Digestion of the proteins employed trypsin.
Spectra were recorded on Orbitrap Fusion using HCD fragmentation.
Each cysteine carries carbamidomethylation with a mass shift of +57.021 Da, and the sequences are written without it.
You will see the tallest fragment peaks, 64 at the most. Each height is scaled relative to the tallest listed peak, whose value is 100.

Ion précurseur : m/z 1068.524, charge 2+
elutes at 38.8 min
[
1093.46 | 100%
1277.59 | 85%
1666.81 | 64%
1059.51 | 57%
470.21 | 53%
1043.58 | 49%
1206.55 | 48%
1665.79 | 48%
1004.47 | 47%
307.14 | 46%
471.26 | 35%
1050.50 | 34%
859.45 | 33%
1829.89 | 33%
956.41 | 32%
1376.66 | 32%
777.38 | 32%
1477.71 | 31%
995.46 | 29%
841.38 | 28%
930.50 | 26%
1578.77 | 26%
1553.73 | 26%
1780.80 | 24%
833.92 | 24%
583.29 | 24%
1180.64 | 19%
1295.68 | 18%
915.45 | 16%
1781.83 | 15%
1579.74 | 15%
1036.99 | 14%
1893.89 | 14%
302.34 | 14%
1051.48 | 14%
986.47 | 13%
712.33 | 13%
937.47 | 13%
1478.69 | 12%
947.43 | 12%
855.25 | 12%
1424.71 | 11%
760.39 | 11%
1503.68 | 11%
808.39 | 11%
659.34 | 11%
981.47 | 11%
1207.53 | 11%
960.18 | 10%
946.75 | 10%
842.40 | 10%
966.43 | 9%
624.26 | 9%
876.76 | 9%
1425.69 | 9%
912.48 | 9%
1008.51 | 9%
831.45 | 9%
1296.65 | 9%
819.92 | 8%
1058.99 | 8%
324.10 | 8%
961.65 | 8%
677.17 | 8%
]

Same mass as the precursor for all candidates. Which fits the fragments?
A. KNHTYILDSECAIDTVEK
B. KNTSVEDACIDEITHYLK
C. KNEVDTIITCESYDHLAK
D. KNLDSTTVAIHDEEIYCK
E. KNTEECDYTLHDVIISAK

Option D. Matched b and y ion counts: 4 for A, 6 for B, 7 for C, 33 for D and 4 for E.

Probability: 99%
Marked peaks:
1093.46  y8
1277.59  y10
1666.81  b15
1059.51  precursor-H2O(2+)
470.21  y3
1043.58  b10
1206.55  y9
1665.79  y14
1004.47  y17(2+)
307.14  y2
471.26  b4
859.45  b8
1829.89  b16
956.41  y7
1376.66  y11
777.38  b14(2+)
1477.71  y12
995.46  b17(2+)
841.38  y6
930.50  b9
1578.77  y13
1553.73  b14
1780.80  y15
833.92  b15(2+)
583.29  y4
1180.64  b11
1295.68  b12
915.45  b16(2+)
1893.89  y16
986.47  b17-H2O(2+)
712.33  y5
947.43  y16(2+)
1424.71  b13
760.39  b7
659.34  b6
912.48  b9-H2O
831.45  a8
324.10  internal-YC